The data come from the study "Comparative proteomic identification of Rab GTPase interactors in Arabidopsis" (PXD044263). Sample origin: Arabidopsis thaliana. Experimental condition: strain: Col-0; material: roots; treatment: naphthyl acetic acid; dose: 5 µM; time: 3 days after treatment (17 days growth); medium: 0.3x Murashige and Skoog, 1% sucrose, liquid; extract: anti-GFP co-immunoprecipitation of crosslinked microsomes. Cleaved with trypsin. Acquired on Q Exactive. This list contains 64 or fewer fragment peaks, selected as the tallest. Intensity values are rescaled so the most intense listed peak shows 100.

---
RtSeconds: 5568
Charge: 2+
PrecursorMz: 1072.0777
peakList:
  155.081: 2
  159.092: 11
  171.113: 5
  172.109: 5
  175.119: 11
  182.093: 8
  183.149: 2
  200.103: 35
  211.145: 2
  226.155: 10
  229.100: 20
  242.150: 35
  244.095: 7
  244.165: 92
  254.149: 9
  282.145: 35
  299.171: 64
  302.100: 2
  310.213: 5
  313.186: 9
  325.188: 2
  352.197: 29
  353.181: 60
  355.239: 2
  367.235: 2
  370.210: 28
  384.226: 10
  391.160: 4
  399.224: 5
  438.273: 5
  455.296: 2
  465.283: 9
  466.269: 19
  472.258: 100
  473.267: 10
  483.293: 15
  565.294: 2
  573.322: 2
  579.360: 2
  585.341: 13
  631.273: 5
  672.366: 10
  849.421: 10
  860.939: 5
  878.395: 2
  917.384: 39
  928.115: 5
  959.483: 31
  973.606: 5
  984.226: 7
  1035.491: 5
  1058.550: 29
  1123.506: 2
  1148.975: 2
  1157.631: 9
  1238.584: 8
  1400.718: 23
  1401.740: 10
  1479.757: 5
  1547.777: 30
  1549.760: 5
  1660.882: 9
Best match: QAVALIFDQVVSAESLPMPK (0.99)
Elemental formula: C97H159N23O29S
Calculated monoisotopic mass: 2142.1395 Da
Matched intensity: 78%
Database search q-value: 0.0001
Measured neutral mass: 2142.141 Da
Order not fixed by the main ion series: Q1-A2, D8-Q9, S12-E14, P17-M18, P19-K20
Ion assignments: 244.165 = y2+; 472.258 = y4+; 585.341 = y5+; 672.366 = y6+; 959.483 = y9+; 1058.550 = y10+; 1157.631 = y11+; 1400.718 = y13+; 1547.777 = y14+; 1660.882 = y15+; 200.103 = b2+; 299.171 = b3+; 370.210 = b4+; 483.293 = b5+; 226.155 = y2-H2O+; 182.093 = b2-H2O+; 282.145 = b3-NH3+; 352.197 = b4-H2O+; 353.181 = b4-NH3+; 465.283 = b5-H2O+; 466.269 = b5-NH3+; 579.360 = b6-NH3+; 172.109 = a2+; 455.296 = a5+; 171.113 = int. AV; 183.149 = int. LP-CO; 211.145 = int. LP; 229.100 = int. PM; 242.150 = int. AVA; 244.095 = int. DQ; 391.160 = int. FDQ